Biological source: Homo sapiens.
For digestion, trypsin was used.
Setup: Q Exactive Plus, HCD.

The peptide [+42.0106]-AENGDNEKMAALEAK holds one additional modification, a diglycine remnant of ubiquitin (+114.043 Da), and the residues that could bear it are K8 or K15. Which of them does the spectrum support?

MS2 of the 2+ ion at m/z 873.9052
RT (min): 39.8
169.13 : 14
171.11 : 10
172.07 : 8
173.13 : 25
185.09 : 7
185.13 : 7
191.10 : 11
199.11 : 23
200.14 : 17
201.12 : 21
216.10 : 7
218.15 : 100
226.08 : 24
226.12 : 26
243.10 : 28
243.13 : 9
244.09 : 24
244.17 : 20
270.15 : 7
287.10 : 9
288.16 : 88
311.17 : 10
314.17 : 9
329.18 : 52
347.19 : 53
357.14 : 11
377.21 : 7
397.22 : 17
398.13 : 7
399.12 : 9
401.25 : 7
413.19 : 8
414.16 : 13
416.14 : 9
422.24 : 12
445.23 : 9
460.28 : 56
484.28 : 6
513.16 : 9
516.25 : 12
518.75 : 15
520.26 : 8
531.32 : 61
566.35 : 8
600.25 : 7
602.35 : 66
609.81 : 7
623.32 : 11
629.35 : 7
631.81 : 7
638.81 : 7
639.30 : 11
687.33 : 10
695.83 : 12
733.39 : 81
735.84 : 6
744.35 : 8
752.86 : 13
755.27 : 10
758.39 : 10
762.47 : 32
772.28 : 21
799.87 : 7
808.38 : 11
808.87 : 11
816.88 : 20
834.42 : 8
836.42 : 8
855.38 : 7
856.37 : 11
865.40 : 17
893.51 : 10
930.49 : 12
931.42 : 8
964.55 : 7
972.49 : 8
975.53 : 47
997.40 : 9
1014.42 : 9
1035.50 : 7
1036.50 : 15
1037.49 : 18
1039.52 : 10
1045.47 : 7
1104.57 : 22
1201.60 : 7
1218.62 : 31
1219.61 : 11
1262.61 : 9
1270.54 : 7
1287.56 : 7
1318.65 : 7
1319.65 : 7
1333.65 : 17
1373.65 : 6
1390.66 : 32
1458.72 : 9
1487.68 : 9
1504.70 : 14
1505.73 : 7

K8 is the modified position, so the peptide reads [+42.0106]-AENGDNEK[+114.0429]MAALEAK. K8, not K15, is consistent with y2 at 218.15, y6 at 602.35 and y7 at 733.39.

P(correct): 99%
Fragment assignments:
172.07 internal NG
185.13 internal AL
200.14 y2-H2O
201.12 y2-NH3
216.10 internal EN-CO
218.15 y2
226.08 internal EN-H2O
243.10 b2
243.13 internal LE
244.09 internal EN
287.10 internal NGD
314.17 internal ALE
329.18 y3-H2O
347.19 y3
357.14 b3
414.16 b4
416.14 internal ENGD
445.23 internal K[+114.0429]MA
460.28 y4
531.32 y5
602.35 y6
609.81 y10^2
687.33 y12-NH3^2
695.83 y12^2
733.39 y7
744.35 y13-NH3^2
752.86 y13^2
772.28 b7
808.38 y14-H2O^2
808.87 y14-NH3^2
865.40 p-NH3^2
975.53 y8
1014.42 b8
1104.57 y9
1201.60 y10-NH3
1218.62 y10
1333.65 y11
1373.65 y12-NH3
1390.66 y12
1487.68 y13-NH3
1504.70 y13